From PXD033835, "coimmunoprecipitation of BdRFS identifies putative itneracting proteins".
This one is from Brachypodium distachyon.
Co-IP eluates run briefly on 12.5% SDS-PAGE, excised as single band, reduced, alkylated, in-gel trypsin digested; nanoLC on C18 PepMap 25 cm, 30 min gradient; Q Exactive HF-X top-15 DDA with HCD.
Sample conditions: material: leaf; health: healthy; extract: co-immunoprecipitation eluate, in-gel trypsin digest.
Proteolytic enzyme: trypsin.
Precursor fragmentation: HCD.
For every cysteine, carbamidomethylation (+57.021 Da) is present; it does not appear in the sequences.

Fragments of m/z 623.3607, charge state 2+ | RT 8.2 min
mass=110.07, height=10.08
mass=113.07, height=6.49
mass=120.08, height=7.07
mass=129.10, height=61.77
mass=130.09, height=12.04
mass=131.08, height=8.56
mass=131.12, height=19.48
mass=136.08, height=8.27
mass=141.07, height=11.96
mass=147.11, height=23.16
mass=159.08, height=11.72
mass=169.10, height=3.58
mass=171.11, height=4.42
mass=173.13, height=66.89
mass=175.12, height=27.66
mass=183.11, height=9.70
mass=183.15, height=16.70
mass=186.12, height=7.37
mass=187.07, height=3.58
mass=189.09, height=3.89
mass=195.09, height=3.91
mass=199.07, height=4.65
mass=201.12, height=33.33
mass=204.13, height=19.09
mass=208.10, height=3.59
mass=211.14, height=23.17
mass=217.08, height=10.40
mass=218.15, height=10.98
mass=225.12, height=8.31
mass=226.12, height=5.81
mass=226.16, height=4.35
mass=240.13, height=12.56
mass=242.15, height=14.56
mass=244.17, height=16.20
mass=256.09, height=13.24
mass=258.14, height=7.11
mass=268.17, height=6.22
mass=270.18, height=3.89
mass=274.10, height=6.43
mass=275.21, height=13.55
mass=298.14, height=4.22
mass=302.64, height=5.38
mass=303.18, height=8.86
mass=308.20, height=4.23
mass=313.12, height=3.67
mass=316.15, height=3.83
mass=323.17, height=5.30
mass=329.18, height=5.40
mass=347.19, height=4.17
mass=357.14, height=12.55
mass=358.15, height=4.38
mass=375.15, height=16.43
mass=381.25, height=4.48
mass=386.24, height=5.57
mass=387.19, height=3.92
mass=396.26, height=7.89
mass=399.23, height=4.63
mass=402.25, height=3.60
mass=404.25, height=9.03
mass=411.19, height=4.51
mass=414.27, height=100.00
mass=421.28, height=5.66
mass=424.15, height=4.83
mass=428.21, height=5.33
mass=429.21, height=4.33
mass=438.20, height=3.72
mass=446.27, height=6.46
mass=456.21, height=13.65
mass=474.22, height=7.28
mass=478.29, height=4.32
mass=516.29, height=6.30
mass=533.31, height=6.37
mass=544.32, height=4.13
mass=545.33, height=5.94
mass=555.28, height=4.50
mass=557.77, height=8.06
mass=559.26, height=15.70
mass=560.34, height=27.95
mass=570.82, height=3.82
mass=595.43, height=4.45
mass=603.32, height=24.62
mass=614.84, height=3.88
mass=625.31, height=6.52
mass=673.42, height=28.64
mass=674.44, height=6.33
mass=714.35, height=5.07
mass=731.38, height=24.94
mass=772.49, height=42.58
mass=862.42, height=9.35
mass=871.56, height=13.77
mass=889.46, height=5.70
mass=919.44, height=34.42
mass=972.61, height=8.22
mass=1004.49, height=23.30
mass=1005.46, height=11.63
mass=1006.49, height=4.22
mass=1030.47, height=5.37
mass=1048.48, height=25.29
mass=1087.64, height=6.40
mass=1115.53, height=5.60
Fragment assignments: y1 147.11 | y2 275.21 | y3 404.25 | y5 560.34 | y6 673.42 | y7 772.49 | y8 871.56 | y9 972.61 | y10 1087.64 | y10(2+) 544.32 | b2 159.08 | b3 274.10 | b4 375.15 | b5 474.22 | y1-18 129.10 | y1-17 130.09 | y3-18 386.24 | y9-17(2+) 478.29 | b2-18 141.07 | b3-18 256.09 | b4-18 357.14 | b5-18 456.21 | b6-18 555.28 | a2 131.08 | p-17(2+) 614.84 | internal-VLG 270.18 | internal-DTV-18 298.14 | internal-DTV 316.15 | internal-LGVE 399.23
Possible identities:
  GTDTVVLGVEKK	0.99
Modified residues: none
Elemental formula: C54H96N14O19
Explained intensity: 32%
Backbone bonds with an ion: 9 of 11
Source protein: Proteasome subunit alpha type (LOC100832386, I1IS98)
Location: 38-49
Precursor neutral mass: 1244.707 Da
Order not fixed by the main ion series: G1-T2, G8-V9